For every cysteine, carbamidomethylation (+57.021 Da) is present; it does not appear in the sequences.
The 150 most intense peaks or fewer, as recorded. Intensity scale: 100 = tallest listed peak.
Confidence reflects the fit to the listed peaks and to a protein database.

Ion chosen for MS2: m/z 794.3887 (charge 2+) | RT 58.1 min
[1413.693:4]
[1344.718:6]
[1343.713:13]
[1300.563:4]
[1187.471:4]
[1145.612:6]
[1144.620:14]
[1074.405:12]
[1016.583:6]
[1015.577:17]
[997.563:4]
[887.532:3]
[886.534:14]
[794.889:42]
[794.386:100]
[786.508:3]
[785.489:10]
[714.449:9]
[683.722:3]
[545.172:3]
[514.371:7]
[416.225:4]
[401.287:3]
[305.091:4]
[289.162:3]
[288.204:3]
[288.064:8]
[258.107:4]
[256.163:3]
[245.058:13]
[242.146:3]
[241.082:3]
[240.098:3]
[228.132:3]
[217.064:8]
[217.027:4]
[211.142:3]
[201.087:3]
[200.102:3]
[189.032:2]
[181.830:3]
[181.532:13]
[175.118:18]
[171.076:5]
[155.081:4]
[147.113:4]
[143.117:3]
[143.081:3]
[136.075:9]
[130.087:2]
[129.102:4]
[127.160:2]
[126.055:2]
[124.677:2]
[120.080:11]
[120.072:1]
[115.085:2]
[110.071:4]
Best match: M(+15.99)D(-18.01)AQEETAAEILLR
Probability: 90%
Next best: nothing close
Modified residues: oxidation on M1 and dehydration on D2
Chemical formula: C66H110N18O25S
Calculated monoisotopic mass: 1586.7610 Da
Precursor mass error: +1.1 ppm
Share of listed intensity explained: 71%
Source protein: EMILIN-1 (Emilin1, Q99K41)
Position in protein: 547-560
Protein's organism: Mus musculus
Neutral mass: 1586.763 Da
Order not fixed by the main ion series: M1-D2, A3-Q4, A9-E10
Annotated peaks: int(AA-CO) at 115.085, int(AA) at 143.081, y1 at 175.118, int(AQ) at 200.102, int(AE) at 201.087, a2 at 217.064, int(QE-H2O) at 240.098, b2 at 245.058, int(QE) at 258.107, y2 at 288.204, y3 at 401.287, y4 at 514.371, y6 at 714.449, y7 at 785.489, precursor++ at 794.386, precursor++ M+1 at 794.889, y8 at 886.534, y8 M+1 at 887.532, y9-H2O at 997.563, y9 at 1015.577, y9 M+1 at 1016.583, b10 at 1074.405, y10 at 1144.620, b12 at 1300.563, y12 at 1343.713, y12 M+1 at 1344.718

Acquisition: Material from Mus musculus was analysed. Liver decellularized with NaCl then SDS and acetone wash; reduced, alkylated, PNGase F deglycosylated, digested with Lys-C and trypsin, C18 desalted; nanoLC on C18 column, Orbitrap Eclipse with FAIMS, label-free DDA with HCD. Sample details: material: liver extracellular matrix scaffold; genotype: wild type (Mfap2+/+ littermate); treatment: carbon tetrachloride (CCl4) injection; time: 8 weeks of CCl4; extract: decellularized insoluble matrix, in-solution digest. Enzyme: trypsin. Dissociation method: HCD.